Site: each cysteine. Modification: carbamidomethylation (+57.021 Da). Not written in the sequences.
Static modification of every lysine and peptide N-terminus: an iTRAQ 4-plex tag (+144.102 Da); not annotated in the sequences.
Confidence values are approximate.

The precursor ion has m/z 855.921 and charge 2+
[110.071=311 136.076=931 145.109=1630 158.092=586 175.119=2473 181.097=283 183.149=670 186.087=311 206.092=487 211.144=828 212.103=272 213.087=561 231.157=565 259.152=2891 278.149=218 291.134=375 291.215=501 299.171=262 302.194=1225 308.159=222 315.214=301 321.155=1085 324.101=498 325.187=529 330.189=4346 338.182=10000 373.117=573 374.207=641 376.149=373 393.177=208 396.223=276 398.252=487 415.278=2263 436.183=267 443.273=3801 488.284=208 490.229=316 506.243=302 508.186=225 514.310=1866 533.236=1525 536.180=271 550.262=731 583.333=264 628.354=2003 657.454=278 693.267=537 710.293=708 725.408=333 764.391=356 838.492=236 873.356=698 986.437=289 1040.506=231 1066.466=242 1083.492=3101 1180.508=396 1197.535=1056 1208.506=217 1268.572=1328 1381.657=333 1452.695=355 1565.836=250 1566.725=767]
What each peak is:
y1 +R 175.119
y2 +Y 338.182
y4 +PD 550.262
y5 +C 710.293
y6 +Y 873.356
y7 +L 986.437
y8 +P 1083.492
y9 +N 1197.535
y10 +A 1268.572
y11 +L 1381.657
y12 +A 1452.695
b1 +N 259.152
b2 +A 330.189
b3 +L 443.273
b4 +A 514.310
b5 +N 628.354
b6 +P 725.408
b7 +L 838.492
y1-17 158.092
y2-17 321.155
y3-17 436.183
y4-17 533.236
y5-17 693.267
y8-17 1066.466
y9-17 1180.508
a1 231.157
a2 302.194
a3 415.278
int(PL-28) 183.149
int(AN) 186.087
int(PL) 211.144
int(NP) 212.103
int(PD) 213.087
int(LAN) 299.171
int(YC) 324.101
int(NPL) 325.187
int(CPD) 373.117
int(PLY) 374.207
int(PDY) 376.149
int(LANP) 396.223
int(YCPD) 536.180
Imm-Y 136.076
tag ion 145.109
Best candidate: NALANPLYCPDYR
Estimated confidence: 99%
Mods: only the fixed ones | Elemental formula: C73[13C]3H115N20[15N]O22S | Theoretical neutral mass: 1709.8317 Da | Cleavages seen: 11 of 12 | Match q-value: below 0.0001 | From protein: Cytochrome b-c1 complex subunit 2, mitochondrial (Uqcrc2, Q9DB77) | Organism: Mus musculus | Measured neutral mass: 1709.827 Da | Residues the ladder does not order: P10-D11

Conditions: The analysed material came from Mus musculus. Proteins were digested with trypsin. Measured on Q Exactive.